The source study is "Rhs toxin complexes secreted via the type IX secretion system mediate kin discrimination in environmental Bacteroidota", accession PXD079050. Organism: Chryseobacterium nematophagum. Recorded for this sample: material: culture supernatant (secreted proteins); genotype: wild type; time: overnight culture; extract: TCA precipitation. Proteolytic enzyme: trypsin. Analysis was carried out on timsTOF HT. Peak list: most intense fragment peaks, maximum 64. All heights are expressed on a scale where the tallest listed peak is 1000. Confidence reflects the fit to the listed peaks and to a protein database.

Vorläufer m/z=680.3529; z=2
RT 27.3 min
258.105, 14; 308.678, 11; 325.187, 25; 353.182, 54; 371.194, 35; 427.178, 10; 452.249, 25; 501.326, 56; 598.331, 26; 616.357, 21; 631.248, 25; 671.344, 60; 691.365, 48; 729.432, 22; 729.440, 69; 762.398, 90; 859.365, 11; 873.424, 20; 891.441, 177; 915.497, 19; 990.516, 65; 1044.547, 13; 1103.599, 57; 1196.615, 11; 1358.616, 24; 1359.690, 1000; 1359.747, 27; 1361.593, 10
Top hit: Q[Deamidated]SVEADIN[Deamidated]GLRR
Probability correct: 0.70
Not ruled out: QSVEADIN[Deamidated]GLRR isolated at M+1 (prob. 0.05); other (prob. 0.25)
Observed mass: 1358.691 Da
Fragment ions for the first candidate:
m/z 501.326: y4
m/z 616.357: y5 +N[Deamidated]
m/z 729.440: y6 +I
m/z 915.497: y8 +AD
m/z 1044.547: y9 +E
m/z 631.248: b6
m/z 859.365: b8 +IN[Deamidated]
m/z 427.178: b4-H2O
m/z 671.344: prec-H2O++
m/z 1359.690: prec